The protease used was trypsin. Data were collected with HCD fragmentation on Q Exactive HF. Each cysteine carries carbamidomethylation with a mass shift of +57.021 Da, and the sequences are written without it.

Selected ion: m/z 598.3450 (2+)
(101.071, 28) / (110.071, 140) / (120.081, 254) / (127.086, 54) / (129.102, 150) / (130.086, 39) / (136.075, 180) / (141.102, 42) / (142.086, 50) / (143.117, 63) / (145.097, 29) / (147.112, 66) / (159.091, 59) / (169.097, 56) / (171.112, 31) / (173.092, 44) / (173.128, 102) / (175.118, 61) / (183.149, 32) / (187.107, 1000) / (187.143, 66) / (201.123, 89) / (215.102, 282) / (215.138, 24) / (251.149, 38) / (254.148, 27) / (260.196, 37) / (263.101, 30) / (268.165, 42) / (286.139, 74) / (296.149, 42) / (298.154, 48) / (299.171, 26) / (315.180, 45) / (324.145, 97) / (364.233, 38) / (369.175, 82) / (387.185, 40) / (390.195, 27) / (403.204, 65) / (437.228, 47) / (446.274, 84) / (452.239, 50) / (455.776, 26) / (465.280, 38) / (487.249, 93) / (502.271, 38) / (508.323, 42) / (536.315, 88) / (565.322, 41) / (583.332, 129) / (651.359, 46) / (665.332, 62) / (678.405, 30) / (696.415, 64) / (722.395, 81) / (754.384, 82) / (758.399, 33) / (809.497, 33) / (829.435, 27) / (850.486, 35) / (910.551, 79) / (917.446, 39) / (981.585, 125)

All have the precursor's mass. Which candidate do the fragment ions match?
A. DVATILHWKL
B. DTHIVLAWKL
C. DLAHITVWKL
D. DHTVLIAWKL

A, peptide DVATILHWKL.

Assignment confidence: confident, 99%
Ion assignments: {"y2": 260.196, "y3": 446.274, "y4": 583.332, "y5": 696.415, "y6": 809.497, "y7": 910.551, "y7++": 455.776, "y8": 981.585, "b2": 215.102, "b3": 286.139, "b4": 387.185, "y4-H2O": 565.322, "b4-H2O": 369.175, "a2": 187.107, "int VA-CO": 143.117, "int AT-CO": 145.097, "int VA": 171.112, "int AT": 173.092, "int TI-CO": 187.143, "int TI": 215.138, "int LH": 251.149, "int HW-CO": 296.149, "int WK": 315.180, "int HW": 324.145, "int ILH": 364.233, "int LHW": 437.228, "int HWK": 452.239, "int TILH": 465.280, "imm(H)": 110.071, "imm(W)": 159.091}